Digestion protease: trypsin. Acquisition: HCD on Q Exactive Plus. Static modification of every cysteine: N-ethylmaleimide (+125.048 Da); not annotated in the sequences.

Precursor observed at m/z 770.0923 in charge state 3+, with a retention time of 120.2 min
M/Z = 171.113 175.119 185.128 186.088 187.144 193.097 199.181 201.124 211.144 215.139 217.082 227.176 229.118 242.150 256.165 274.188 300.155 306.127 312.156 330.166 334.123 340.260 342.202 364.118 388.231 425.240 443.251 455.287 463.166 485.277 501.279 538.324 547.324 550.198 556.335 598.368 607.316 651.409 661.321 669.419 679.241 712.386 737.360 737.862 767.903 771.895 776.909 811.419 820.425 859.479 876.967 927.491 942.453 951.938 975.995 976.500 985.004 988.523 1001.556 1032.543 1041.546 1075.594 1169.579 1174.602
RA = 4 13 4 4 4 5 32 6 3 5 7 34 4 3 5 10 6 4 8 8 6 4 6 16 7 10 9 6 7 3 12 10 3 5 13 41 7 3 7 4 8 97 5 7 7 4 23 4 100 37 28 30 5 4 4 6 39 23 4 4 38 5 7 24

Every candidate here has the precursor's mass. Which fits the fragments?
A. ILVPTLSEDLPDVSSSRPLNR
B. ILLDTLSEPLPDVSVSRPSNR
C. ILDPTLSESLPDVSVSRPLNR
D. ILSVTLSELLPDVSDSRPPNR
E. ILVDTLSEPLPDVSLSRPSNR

Candidate B: ILLDTLSEPLPDVSVSRPSNR.

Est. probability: 0.99
Peak labels: y1 175.12; TL-CO internal 187.14; a2 199.18; LS internal 201.12; PL internal 211.14; TL internal 215.14; DT internal 217.08; b2 227.18; LD internal 229.12; PDV internal 312.16; LDT internal 330.17; b3 340.26; LLD internal 342.20; LPDV internal 425.24; LLDT internal 443.25; b4 455.29; y9++ 501.28; b5-H2O 538.32; b5 556.34; y11++ 607.32; b6-H2O 651.41; b6 669.42; y13++ 712.39; y14-H2O++ 767.90; y14++ 776.91; y15-H2O++ 811.42; y15++ 820.43; y16++ 876.97; y17++ 927.49; y18-H2O++ 976.00; y18-NH3++ 976.50; y18++ 985.00; y9 1001.56; y19-H2O++ 1032.54; y19++ 1041.55